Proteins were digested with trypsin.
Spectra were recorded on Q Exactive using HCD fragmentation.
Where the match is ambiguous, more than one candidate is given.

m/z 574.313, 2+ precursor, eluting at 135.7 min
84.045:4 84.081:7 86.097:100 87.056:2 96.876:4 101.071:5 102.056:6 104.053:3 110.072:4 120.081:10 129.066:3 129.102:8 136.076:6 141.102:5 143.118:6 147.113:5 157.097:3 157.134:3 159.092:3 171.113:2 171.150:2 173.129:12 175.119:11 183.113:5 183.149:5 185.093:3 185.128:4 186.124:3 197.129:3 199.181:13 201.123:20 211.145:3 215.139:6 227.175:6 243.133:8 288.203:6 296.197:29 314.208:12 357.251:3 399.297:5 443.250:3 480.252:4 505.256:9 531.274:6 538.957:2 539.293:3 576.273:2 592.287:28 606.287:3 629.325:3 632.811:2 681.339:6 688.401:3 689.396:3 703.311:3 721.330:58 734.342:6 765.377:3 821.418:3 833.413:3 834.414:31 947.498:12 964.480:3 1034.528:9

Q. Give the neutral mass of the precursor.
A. 1146.611 Da, from (m/z − 1.00728) × 2.

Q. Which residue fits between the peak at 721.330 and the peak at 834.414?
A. The gap is 113.084, which matches leucine or isoleucine (L/I), residue mass 113.084.

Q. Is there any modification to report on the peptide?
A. Yes, modified as follows: carbamidomethylation on C8.

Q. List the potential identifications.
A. LSLIESGC[+57.0215]LR
Estimated confidence: confident

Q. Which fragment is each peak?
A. 175.12 (y1 +R), 288.20 (y2 +L), 505.26 (y4 +GC[+57.0215]), 592.29 (y5 +S), 721.33 (y6 +E), 834.41 (y7 +I), 947.50 (y8 +L), 1034.53 (y9 +S), 201.12 (b2 +LS), 314.21 (b3 +L), 183.11 (b2-H2O), 296.20 (b3-H2O), 173.13 (a2), 199.18 (LI-CO internal), 215.14 (IE-CO internal), 227.18 (LI internal), 243.13 (IE internal), 443.25 (SLIE internal), 84.05 (immonium E-H2O), 86.10 (immonium L/I), 102.06 (immonium E)

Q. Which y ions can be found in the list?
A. y1, y2, y4, y5, y6, y7, y8 and y9.

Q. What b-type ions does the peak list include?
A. b2 and b3.

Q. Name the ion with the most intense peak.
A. m/z 86.097 = immonium L/I; the immonium ion of leucine or isoleucine.

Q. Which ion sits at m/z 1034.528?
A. The peak at m/z 1034.528 belongs to y9, i.e. the last 9 residues (SLIESGCLR), charge 1+.